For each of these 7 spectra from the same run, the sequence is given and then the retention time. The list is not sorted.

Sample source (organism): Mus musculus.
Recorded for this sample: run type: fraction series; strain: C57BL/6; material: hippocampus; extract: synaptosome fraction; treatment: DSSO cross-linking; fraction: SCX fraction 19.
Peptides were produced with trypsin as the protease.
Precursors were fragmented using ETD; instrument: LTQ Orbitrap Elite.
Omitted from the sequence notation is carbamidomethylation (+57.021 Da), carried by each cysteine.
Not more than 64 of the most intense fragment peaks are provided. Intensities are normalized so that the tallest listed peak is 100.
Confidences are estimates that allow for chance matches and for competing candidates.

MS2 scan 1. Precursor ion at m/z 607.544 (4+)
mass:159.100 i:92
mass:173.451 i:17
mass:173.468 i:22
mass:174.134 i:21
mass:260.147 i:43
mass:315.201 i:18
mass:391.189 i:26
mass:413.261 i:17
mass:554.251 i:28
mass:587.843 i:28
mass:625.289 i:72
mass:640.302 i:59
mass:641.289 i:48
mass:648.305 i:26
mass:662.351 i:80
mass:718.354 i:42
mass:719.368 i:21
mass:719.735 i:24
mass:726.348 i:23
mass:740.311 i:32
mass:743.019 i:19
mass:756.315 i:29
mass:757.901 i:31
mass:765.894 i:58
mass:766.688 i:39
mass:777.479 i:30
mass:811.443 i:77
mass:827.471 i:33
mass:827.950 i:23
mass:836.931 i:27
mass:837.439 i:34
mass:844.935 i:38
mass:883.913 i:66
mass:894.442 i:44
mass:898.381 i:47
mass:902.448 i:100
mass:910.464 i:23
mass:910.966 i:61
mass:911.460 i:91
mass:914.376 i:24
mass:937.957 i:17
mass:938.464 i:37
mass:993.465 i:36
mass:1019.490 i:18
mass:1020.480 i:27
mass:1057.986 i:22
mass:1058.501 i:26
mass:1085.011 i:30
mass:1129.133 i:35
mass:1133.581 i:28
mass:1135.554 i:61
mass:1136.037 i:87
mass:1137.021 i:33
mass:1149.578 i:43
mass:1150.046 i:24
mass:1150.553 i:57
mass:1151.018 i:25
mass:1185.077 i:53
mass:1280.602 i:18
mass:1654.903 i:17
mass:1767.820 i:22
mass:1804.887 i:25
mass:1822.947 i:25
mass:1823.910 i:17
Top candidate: LSPYPSSPM[Oxidation]RRPQSADAYMTR (prob. 0.99)
Assigned peaks: {"902.448": "c16^2+", "159.100": "z1", "662.351": "c6", "625.289": "z5", "883.913": "z15^2+", "1135.554": "c20^2+", "640.302": "z11^2+", "765.894": "c13^2+", "898.381": "z8", "1149.578": "c10", "260.147": "z2", "718.354": "z12^2+", "766.688": "z20^3+", "844.935": "c15^2+", "938.464": "c17^2+ 13C", "993.465": "c9", "740.311": "z6", "1085.011": "c19^2+", "554.251": "z4", "391.189": "z3", "1767.820": "z15+H", "315.201": "c3", "1019.490": "c18^2+", "1280.602": "z11+H", "937.957": "c17^2+"}
Retention time: 66.8 min

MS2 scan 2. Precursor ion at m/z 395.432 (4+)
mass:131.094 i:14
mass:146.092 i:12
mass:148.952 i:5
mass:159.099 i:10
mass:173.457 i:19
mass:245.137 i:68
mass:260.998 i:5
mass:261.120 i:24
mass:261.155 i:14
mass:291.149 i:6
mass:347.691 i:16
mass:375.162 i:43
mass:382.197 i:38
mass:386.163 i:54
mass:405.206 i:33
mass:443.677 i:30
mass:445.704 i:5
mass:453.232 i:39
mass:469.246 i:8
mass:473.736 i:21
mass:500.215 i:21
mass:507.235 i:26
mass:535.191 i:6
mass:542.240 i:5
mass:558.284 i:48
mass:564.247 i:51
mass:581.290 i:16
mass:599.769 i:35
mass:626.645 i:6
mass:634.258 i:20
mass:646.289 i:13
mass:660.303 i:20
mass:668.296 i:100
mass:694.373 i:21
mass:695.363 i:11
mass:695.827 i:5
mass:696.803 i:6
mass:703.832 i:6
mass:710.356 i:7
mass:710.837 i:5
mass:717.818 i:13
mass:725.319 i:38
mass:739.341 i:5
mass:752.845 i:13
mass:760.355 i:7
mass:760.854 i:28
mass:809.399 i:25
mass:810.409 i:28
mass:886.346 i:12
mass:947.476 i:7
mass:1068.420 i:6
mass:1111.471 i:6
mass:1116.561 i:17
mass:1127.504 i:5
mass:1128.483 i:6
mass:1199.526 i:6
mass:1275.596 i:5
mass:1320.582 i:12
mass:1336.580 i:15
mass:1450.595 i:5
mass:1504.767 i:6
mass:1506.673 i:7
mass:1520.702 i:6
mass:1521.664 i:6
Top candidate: QDNCVHDLQAHNK (prob. 0.99)
Assigned peaks: {"668.296": "c11^2+", "245.137": "z2", "386.163": "c6^2+", "564.247": "c9^2+", "375.162": "c3", "453.232": "z4", "725.319": "c12^2+", "382.197": "z3", "599.769": "c10^2+", "405.206": "z7^2+", "443.677": "c7^2+", "810.409": "z7+H", "809.399": "z7", "261.120": "c2", "694.373": "z6", "473.736": "z8^2+", "500.215": "c8^2+", "634.258": "c5", "660.303": "z11^2+", "581.290": "z5", "347.691": "z6^2+", "131.094": "z1", "261.155": "y2", "717.818": "z12^2+", "886.346": "c7", "146.092": "c1", "291.149": "z5^2+", "535.191": "c4"}
Retention time: 31.3 min

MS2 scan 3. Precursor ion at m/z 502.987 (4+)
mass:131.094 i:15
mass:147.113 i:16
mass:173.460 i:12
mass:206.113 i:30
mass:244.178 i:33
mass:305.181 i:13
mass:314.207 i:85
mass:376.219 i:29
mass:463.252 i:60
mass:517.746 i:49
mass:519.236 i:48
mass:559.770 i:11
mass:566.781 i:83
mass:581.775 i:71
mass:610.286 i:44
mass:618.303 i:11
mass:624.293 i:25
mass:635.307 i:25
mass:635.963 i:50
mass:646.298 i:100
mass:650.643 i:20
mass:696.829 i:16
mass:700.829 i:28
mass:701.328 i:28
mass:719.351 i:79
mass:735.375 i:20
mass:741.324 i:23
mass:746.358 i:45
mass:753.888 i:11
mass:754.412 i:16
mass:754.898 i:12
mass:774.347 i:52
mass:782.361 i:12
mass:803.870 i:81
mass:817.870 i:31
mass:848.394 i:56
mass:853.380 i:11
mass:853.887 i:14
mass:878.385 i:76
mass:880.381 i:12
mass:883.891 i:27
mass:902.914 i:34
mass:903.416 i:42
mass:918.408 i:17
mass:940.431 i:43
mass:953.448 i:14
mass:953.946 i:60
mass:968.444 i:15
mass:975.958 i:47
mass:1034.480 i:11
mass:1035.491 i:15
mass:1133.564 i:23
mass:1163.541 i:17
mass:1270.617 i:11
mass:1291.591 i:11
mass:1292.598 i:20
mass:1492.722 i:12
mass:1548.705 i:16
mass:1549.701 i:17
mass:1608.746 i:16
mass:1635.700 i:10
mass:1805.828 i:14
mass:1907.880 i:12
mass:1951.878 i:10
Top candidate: STVASM[Oxidation]MHRQETVDCLK (prob. 0.99)
Assigned peaks: {"646.298": "c11^2+", "566.781": "z9^2+", "803.870": "c14^2+", "719.351": "z6", "878.385": "c8", "581.775": "c10^2+", "463.252": "c5", "848.394": "z7", "774.347": "z12^2+", "635.963": "z16^3+", "517.746": "c9^2+", "519.236": "z4", "746.358": "c13^2+", "610.286": "c6", "940.431": "c16^2+", "903.416": "z15^2+ 13C", "902.914": "z15^2+", "244.178": "z2", "817.870": "z13^2+", "206.113": "c2", "376.219": "c4", "701.328": "z11^2+ 13C", "700.829": "z11^2+", "883.891": "c15^2+", "635.307": "z10^2+", "1133.564": "z9+H", "741.324": "c7", "735.375": "y6", "1549.701": "z12+H 13C", "147.113": "y1", "1548.705": "z12+H", "696.829": "c12^2+", "131.094": "z1", "853.887": "z14^2+ 13C", "953.448": "z16^2+", "1805.828": "z15+H", "305.181": "c3", "1291.591": "c11", "1270.617": "z10+H", "618.303": "z5", "853.380": "z14^2+", "1034.480": "c9"}
Retention time: 56.4 min

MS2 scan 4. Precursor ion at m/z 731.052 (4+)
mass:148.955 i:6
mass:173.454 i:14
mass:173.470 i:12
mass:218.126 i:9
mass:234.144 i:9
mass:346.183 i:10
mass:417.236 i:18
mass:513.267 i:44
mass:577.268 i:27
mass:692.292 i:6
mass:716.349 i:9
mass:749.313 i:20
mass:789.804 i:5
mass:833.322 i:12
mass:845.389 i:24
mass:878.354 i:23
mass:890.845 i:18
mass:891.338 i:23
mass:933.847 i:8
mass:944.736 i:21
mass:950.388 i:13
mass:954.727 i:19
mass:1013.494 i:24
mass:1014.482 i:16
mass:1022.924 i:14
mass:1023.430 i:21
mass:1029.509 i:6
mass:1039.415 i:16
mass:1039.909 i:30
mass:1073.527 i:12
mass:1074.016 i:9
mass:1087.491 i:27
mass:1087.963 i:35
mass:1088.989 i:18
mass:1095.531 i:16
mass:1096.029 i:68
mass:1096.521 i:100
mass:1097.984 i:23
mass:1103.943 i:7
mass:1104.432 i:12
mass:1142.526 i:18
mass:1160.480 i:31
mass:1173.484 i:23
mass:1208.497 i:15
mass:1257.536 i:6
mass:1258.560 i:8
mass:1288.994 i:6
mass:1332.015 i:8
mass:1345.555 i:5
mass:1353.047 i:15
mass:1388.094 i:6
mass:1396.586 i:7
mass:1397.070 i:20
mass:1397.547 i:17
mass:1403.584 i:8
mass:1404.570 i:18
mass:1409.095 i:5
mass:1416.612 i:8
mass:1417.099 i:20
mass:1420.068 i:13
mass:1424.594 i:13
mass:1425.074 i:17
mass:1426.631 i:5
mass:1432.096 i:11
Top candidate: GWRCDGERDCPDGSDEAPEICPQSK (prob. 0.99)
Assigned peaks: {"1160.480": "c20^2+", "1039.909": "c18^2+ 13C", "577.268": "c4", "1013.494": "z9", "845.389": "z7", "1173.484": "z21^2+", "878.354": "c7", "1023.430": "z18^2+ 13C", "749.313": "c6", "890.845": "c15^2+", "1142.526": "z10", "417.236": "c3", "1039.415": "c18^2+", "1353.047": "c23^2+", "1022.924": "z18^2+", "1424.594": "z24^2+", "833.322": "c14^2+", "346.183": "z3", "716.349": "z6", "218.126": "z2", "234.144": "y2", "1258.560": "z11+H", "1103.943": "c19^2+", "1257.536": "z11", "1288.994": "c22^2+", "692.292": "c5", "789.804": "c13^2+"}
Retention time: 66.5 min

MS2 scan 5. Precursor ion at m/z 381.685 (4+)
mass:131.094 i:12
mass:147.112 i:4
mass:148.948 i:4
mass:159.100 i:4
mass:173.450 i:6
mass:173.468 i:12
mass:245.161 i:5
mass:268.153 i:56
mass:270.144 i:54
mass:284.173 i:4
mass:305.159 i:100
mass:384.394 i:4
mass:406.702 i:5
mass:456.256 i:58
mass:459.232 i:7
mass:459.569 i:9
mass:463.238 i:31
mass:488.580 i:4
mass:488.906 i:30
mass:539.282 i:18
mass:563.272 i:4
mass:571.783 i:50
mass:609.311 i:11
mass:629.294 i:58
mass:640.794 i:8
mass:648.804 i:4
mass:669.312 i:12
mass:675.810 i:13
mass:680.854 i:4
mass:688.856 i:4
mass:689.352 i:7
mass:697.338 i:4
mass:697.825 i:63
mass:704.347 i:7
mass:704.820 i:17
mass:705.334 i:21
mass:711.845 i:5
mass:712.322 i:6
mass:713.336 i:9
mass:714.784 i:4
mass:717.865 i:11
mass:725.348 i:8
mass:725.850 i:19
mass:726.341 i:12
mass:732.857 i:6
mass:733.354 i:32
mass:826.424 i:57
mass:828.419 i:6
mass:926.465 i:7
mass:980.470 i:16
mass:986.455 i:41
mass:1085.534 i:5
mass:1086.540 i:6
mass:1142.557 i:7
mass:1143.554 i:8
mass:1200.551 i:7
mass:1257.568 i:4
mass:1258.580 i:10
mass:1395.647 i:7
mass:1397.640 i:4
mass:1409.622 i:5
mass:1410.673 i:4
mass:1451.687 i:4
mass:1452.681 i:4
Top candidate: VAGNPCPICRDHK (prob. 0.99)
Assigned peaks: {"697.825": "c12^2+", "629.294": "c11^2+", "456.256": "c5", "826.424": "c8", "268.153": "z2", "270.144": "z4^2+", "571.783": "c10^2+", "986.455": "c9", "539.282": "z4", "704.820": "z12^2+", "131.094": "z1", "713.336": "c7", "640.794": "z10^2+", "1143.554": "c10 13C", "1142.557": "c10", "828.419": "y6", "245.161": "c3", "406.702": "z6^2+", "147.112": "y1", "284.173": "y2"}
Retention time: 30.5 min

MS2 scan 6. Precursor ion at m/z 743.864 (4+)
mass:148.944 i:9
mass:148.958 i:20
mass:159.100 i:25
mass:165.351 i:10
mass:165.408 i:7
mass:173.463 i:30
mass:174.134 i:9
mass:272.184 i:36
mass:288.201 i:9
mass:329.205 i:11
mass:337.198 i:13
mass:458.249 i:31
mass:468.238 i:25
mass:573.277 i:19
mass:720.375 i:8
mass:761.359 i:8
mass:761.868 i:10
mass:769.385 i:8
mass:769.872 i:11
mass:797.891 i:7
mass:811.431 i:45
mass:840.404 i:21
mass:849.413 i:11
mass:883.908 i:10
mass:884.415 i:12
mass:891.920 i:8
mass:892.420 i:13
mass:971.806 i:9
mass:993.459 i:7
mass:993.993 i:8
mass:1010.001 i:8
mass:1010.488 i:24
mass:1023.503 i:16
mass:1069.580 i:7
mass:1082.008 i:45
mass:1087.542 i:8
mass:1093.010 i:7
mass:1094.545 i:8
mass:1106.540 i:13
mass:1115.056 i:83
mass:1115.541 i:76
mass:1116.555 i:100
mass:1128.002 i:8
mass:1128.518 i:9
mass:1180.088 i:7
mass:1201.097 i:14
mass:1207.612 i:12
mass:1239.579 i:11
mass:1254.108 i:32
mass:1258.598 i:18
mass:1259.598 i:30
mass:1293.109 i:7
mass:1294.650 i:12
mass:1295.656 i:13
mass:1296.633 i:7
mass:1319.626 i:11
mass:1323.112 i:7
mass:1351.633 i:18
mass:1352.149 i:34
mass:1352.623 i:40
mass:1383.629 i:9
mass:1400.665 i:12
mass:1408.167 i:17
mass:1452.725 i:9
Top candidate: RYMMIVDPAISSAGPAGSYRPYDEGLR (prob. 0.99)
Assigned peaks: {"811.431": "c6", "1082.008": "z21^2+", "272.184": "z2", "458.249": "z4", "468.238": "c3", "159.100": "z1", "840.404": "z16^2+", "573.277": "z5", "1258.598": "c23^2+", "1351.633": "c25^2+", "1408.167": "c26^2+", "1023.503": "c8", "1201.097": "c22^2+", "337.198": "c2", "1295.656": "c11 13C", "1207.612": "c10", "1400.665": "z26^2+", "884.415": "z17^2+ 13C", "1294.650": "c11", "1239.579": "z10", "329.205": "z3", "849.413": "y7", "883.908": "z17^2+", "174.134": "c1", "1452.725": "c13", "288.201": "y2", "761.359": "z14^2+", "1094.545": "c9", "1323.112": "c24^2+"}
Retention time: 115.9 min

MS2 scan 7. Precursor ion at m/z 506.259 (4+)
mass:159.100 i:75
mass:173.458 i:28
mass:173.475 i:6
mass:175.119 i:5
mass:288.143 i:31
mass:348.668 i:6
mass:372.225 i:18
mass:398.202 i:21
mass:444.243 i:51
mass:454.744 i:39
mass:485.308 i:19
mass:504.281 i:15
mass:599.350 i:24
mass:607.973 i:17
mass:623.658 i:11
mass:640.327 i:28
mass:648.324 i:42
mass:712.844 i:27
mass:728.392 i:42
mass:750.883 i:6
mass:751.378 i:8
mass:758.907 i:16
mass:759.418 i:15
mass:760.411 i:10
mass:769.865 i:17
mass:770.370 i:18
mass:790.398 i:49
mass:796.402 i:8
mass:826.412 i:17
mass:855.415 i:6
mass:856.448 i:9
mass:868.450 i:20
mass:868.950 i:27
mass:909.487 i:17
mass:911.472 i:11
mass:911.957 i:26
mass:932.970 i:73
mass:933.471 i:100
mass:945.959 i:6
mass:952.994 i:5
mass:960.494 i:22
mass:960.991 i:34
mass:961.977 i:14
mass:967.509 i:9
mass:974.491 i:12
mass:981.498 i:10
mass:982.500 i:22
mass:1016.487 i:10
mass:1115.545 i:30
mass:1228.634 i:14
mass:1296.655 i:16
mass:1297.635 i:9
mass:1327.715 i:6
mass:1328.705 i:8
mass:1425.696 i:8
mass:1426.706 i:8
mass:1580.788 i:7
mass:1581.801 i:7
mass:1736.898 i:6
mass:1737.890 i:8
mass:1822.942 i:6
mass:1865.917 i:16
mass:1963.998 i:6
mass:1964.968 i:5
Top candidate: SIPGLNEQCVLVDHRER (prob. 0.99)
Assigned peaks: {"933.471": "c16^2+ 13C", "159.100": "z1", "932.970": "c16^2+", "444.243": "z3", "790.398": "c14^2+", "728.392": "c7", "648.324": "z10^2+", "454.744": "z7^2+", "288.143": "z2", "1115.545": "c10", "640.327": "z16^3+", "868.950": "c15^2+ 13C", "712.844": "z11^2+", "599.350": "c6", "398.202": "z6^2+", "868.450": "c15^2+", "485.308": "c5", "770.370": "z12^2+ 13C", "372.225": "c4", "909.487": "z7+H", "769.865": "z12^2+", "826.412": "z13^2+", "1296.655": "z10+H", "504.281": "z8^2+", "1228.634": "c11", "1016.487": "c9", "856.448": "c8", "796.402": "z6+H", "1426.706": "z11+H 13C", "1425.696": "z11+H", "348.668": "z5^2+", "175.119": "y1"}
Retention time: 85.3 min